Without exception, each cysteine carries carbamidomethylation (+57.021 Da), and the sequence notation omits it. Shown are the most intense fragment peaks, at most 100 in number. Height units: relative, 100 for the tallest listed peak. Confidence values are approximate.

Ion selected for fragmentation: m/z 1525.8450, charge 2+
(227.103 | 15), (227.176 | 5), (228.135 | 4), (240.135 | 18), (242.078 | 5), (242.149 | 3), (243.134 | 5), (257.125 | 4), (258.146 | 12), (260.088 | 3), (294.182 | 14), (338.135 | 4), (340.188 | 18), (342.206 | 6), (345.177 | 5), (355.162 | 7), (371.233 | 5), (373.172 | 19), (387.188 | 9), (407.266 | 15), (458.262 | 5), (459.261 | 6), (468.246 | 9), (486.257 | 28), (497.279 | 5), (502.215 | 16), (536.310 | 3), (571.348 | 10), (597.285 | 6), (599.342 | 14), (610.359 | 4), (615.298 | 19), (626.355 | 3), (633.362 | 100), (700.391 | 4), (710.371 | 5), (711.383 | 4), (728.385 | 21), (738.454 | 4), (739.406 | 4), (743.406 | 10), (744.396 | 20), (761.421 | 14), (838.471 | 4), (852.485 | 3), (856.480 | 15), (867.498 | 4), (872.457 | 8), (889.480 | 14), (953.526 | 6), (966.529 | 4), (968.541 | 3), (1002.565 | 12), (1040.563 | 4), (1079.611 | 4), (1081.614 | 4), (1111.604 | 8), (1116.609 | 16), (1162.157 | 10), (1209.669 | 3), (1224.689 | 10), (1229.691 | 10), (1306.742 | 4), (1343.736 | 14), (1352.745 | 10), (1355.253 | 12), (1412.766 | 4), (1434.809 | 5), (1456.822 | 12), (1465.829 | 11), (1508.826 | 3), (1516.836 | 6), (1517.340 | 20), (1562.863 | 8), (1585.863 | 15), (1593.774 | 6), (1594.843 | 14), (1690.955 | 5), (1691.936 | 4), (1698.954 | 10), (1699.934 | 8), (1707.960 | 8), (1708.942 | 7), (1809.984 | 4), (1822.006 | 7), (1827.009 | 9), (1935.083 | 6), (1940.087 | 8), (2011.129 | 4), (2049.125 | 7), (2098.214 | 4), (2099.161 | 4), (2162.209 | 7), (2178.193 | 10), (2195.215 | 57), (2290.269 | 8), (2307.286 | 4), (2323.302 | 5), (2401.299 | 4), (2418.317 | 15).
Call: IIDSGLEKPSALQIELNLNLQQPELFK
Confidence in the match: 99%
Modifications: none
Calculated mass: 3049.6700 Da
Backbone bonds with an ion: 23 of 26
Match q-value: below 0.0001
Precursor neutral mass: 3049.675 Da
Stretches of unproven order: S4-G5, F26-K27
What each peak is: 227.103 is internal-PE | 227.176 is b2 | 228.135 is internal-LN | 240.135 is internal-EK-H2O | 242.078 is internal-DSG-H2O | 242.149 is internal-LQ | 243.134 is internal-LE | 257.125 is internal-QQ | 258.146 is internal-EK | 260.088 is internal-DSG | 294.182 is y2 | 340.188 is internal-PEL | 342.206 is b3 | 355.162 is internal-QPE | 371.233 is internal-LEK | 373.172 is internal-IDSG | 387.188 is internal-SGLE | 407.266 is y3 | 458.262 is a5 | 468.246 is b5-H2O | 486.257 is b5 | 536.310 is y4 | 571.348 is a6 | 599.342 is b6 | 610.359 is internal-PSALQI | 633.362 is y5 | 700.391 is a7 | 710.371 is b7-H2O | 728.385 is b7 | 743.406 is y6-H2O | 744.396 is y6-NH3 | 761.421 is y6 | 838.471 is b8-H2O | 856.480 is b8 | 872.457 is y7-NH3 | 889.480 is y7 | 953.526 is b9 | 1002.565 is y8 | 1040.563 is b10 | 1081.614 is b20 2+ | 1111.604 is b11 | 1116.609 is y9 | 1162.157 is y20 2+ | 1209.669 is b22 2+ | 1224.689 is b12 | 1229.691 is y10 | 1343.736 is y11 | 1352.745 is b13 | 1355.253 is y24 2+ | 1412.766 is y25 2+ | 1456.822 is y12 | 1465.829 is b14 | 1516.836 is p-H2O 2+ | 1517.340 is p-NH3 2+ | 1585.863 is y13 | 1698.954 is y14 | 1707.960 is b16 | 1809.984 is y15-NH3 | 1822.006 is b17 | 1827.009 is y15 | 1935.083 is b18 | 1940.087 is y16 | 2011.129 is y17 | 2049.125 is b19 | 2162.209 is b20 | 2178.193 is y19-NH3 | 2195.215 is y19 | 2290.269 is b21 | 2323.302 is y20 | 2401.299 is b22-NH3 | 2418.317 is b22

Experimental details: Source species: Bombyx mori. Sample conditions: material: whole animal; time: pupa, day 3 post-pupation; stage: pupa. Peptides were produced with trypsin as the protease. Spectra were recorded on Orbitrap Exploris 480 using HCD fragmentation.